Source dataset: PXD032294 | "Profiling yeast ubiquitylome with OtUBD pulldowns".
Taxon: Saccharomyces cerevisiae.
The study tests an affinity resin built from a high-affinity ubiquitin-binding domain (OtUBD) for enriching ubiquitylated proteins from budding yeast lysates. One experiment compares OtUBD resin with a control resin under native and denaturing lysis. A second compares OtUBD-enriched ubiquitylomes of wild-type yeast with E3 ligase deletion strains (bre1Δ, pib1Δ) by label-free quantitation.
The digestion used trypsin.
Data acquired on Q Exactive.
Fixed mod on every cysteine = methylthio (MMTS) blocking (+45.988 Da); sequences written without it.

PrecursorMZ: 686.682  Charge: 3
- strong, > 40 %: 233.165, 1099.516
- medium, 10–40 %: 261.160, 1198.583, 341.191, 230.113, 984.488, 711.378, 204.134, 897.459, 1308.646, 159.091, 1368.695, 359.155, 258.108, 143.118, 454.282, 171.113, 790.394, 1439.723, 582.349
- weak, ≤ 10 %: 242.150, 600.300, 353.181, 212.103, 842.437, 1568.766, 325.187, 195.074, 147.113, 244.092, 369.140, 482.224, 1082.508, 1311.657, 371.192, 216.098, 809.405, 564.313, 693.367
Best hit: FLTQEAGLVDSWEQLHGK (prob. 0.99)
Mods: none | Calculated monoisotopic mass: 2057.0218 Da | Cleavages seen: 14 of 17 | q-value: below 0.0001 | Measured neutral mass: 2057.024 Da
Marked peaks:
143.12	GL-28 internal
147.11	y1
159.09	immonium W
171.11	GL internal
204.13	y2
212.10	TQ-18 internal
230.11	TQ internal
233.17	a2
242.15	QL internal
258.11	QE internal
261.16	b2
341.19	y3
353.18	EQL-18 internal
359.16	TQE internal
371.19	EQL internal
454.28	y4
693.37	y6-18
711.38	y6
842.44	b8-18
897.46	y7
984.49	y8
1099.52	y9
1198.58	y10
1311.66	y11
1368.70	y12
1439.72	y13
1568.77	y14